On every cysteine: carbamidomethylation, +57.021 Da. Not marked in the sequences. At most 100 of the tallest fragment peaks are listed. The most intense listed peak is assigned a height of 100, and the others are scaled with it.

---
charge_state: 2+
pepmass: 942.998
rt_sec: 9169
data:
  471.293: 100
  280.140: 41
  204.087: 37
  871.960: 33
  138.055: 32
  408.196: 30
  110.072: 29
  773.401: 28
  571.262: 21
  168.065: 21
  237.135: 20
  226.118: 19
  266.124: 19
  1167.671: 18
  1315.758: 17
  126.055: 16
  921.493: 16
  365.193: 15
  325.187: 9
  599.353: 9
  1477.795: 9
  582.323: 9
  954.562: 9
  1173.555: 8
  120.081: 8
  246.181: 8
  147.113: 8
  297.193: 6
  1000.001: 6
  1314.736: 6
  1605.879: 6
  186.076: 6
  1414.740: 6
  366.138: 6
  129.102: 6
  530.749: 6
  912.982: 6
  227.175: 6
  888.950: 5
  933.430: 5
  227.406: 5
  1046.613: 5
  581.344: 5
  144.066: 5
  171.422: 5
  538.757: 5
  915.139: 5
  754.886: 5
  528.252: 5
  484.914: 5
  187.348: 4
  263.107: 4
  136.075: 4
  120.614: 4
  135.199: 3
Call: (carb)-VHQYFNVELIQPGAVK [strong]
Formula: C87H133N23O24 | Calculated monoisotopic mass: 1883.9894 Da | Bonds covered: 12 of 15 | Neutral mass: 1883.981 Da
Assigned peaks: y1 = 147.113; y2 = 246.181; y5 = 471.293; y6 = 599.353; y9 = 954.562; y11 = 1167.671; y12 = 1314.736; y13 = 1477.795; y14 = 1605.879; y15++ = 871.960; b2 = 280.140; b3 = 408.196; b4 = 571.262; b8++ = 530.749; b9 = 1173.555; y1-H2O = 129.102; y6-NH3 = 582.323; internal QP = 226.118; internal LI = 227.175; internal HQ = 266.124; internal PGAV = 325.187; immonium H = 110.072; immonium F = 120.081; immonium Y = 136.075

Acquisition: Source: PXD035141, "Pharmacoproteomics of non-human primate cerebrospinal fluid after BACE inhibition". The analysed material came from Macaca mulatta. Experimental condition: material: cerebrospinal fluid. Enzymatic digestion was performed using trypsin. Measured on Q Exactive (HCD).